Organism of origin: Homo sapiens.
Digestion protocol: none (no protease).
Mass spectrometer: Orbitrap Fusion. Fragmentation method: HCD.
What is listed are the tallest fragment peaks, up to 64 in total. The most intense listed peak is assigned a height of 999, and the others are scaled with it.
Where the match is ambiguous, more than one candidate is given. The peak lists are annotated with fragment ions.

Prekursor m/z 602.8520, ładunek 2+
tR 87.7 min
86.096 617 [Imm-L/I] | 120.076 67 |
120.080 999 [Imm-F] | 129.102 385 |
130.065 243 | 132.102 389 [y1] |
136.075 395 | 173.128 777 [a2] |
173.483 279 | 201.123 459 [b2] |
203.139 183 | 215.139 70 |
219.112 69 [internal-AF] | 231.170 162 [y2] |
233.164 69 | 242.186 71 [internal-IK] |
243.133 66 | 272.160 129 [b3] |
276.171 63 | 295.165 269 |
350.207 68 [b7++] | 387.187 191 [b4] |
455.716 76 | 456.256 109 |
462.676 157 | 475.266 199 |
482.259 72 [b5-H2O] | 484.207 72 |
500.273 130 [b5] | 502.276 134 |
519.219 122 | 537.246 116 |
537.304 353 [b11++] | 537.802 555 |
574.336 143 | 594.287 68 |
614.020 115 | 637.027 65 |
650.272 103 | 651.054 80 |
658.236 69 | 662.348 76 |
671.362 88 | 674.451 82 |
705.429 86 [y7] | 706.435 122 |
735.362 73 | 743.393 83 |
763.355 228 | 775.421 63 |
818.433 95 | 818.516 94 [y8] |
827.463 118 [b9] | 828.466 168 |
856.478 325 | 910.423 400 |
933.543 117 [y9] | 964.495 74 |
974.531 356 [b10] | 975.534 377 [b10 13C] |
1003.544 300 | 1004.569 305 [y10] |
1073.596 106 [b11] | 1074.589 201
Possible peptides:
1) SLADIKAGAFVL (prob. 0.99)
Modified residues: none; Formula: C56H93N13O16; Theoretical neutral mass: 1203.6863 Da; Precursor error: +2.6 ppm; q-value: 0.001; Species: Homo sapiens